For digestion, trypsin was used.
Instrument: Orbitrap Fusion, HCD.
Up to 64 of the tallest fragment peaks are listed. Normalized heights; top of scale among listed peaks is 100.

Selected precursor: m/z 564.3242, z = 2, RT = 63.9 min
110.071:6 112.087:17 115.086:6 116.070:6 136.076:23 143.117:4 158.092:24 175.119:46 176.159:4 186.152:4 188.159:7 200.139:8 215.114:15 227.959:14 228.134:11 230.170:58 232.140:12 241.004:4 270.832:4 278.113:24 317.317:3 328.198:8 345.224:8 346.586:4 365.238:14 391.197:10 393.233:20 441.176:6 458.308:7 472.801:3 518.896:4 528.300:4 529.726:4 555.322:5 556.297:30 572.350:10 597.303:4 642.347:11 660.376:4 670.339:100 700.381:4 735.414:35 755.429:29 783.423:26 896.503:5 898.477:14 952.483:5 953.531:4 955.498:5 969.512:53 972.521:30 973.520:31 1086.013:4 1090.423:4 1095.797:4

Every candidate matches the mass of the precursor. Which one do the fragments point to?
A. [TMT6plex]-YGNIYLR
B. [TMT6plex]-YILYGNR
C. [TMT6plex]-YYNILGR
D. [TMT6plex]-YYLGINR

C ([TMT6plex]-YYNILGR).

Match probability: 99%
Labelled peaks:
670.339 → b3
230.170 → tag ion
175.119 → y1
735.414 → y6
556.297 → b2
755.429 → a4
783.423 → b4
278.113 → internal YN
158.092 → y1-NH3
136.076 → immonium Y
393.233 → b1
112.087 → immonium R-NH3
215.114 → y2-NH3
365.238 → a1
232.140 → y2
228.134 → internal NI
642.347 → a3
391.197 → internal YNI
572.350 → y5
345.224 → y3
328.198 → y3-NH3
200.139 → internal NI-CO
458.308 → y4
555.322 → precursor-H2O²⁺
896.503 → b5
528.300 → a2
953.531 → b6